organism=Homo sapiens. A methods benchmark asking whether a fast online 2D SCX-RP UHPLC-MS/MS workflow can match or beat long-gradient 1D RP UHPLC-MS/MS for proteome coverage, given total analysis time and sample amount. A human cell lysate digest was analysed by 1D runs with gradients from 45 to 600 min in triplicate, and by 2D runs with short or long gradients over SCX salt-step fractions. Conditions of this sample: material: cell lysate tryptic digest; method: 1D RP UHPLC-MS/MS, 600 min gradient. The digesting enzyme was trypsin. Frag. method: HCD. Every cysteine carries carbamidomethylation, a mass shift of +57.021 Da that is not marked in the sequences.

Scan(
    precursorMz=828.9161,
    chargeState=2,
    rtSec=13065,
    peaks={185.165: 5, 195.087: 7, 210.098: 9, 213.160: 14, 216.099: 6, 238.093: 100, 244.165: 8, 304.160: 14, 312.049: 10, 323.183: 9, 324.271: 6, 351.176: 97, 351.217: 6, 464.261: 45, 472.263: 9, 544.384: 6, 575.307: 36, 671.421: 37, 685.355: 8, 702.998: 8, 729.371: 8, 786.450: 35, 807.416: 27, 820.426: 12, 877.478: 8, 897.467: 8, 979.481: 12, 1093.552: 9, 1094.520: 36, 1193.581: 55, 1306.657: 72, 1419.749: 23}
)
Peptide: (+43.01)-GHIIVDEFQNTNVK
ID confidence: 0.90
PTMs: carbamylation on the N-terminus; Theoretical neutral mass: 1655.8267 Da; Explained intensity: 71%; Protein's organism: Homo sapiens; Precursor neutral mass: 1655.818 Da; Order not shown by the fragments: G1-H2, E7-Q9, N10-K14
Peak identities:
mz,ion
185.17,IV-CO internal
210.10,a2+
213.16,IV internal
216.10,NT internal
238.09,b2+
323.18,a3+
351.18,b3+
464.26,b4+
575.31,y5+
685.36,y6-H2O+
979.48,y8+
1094.52,y9+
1193.58,y10+
1306.66,y11+
1419.75,y12+